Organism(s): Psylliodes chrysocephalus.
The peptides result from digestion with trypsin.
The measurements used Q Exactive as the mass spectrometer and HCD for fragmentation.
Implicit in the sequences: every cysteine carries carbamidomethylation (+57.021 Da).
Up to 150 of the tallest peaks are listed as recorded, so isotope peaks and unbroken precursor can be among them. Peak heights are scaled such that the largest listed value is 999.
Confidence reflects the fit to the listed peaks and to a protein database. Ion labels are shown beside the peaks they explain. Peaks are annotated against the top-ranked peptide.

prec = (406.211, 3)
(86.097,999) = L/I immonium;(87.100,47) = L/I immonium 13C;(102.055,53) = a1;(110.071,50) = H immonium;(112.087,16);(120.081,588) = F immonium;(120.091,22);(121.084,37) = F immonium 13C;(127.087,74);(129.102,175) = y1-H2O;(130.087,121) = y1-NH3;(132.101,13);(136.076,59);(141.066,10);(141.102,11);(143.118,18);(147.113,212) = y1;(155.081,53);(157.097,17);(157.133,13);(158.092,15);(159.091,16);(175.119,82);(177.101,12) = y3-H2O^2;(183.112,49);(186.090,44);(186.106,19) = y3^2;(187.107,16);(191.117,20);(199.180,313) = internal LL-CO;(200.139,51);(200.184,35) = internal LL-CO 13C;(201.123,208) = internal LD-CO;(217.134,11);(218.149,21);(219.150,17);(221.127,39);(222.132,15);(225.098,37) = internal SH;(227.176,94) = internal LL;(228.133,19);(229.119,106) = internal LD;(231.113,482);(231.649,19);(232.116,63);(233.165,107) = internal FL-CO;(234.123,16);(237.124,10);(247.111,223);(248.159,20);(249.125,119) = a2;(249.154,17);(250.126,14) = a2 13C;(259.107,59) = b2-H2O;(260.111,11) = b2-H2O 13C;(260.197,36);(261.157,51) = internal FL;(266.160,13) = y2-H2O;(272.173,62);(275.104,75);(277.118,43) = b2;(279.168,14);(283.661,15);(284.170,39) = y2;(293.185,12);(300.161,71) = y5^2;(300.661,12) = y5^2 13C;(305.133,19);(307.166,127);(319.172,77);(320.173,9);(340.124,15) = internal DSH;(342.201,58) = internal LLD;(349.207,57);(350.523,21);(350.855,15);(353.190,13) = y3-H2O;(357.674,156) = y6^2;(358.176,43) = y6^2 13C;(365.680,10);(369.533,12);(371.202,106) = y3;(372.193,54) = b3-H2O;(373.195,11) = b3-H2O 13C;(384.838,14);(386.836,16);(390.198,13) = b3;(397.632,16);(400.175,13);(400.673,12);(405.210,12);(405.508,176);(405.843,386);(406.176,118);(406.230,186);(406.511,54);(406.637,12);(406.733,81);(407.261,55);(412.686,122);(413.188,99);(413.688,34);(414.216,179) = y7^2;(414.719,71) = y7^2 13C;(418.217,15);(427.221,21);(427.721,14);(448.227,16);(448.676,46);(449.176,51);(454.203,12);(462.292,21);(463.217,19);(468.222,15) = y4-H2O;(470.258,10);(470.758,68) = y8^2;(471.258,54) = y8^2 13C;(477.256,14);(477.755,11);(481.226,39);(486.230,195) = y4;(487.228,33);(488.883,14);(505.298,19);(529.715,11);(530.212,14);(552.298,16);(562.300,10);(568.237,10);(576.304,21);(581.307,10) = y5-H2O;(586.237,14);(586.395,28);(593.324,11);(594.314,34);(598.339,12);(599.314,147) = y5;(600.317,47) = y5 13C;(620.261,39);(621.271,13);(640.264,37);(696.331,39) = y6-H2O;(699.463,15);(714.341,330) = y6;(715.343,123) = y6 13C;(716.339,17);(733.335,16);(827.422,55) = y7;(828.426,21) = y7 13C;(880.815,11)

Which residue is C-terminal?
The residue is lysine (K).

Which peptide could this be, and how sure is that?
EFLLDLDSHK
Match confidence: confident
Runners-up: none in contention

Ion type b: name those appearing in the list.
b2 and b3.

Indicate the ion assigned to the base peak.
m/z 86.097 is L/I immonium: the immonium ion of leucine or isoleucine.

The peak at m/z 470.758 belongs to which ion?
Ion: y8^2. m/z: 470.758. Corresponds to the last 8 residues (LLDLDSHK), charge 2+.

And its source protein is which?
KASH domain-containing protein (PSYICH_LOCUS12718, A0A9P0D983), residues 17072 to 17081.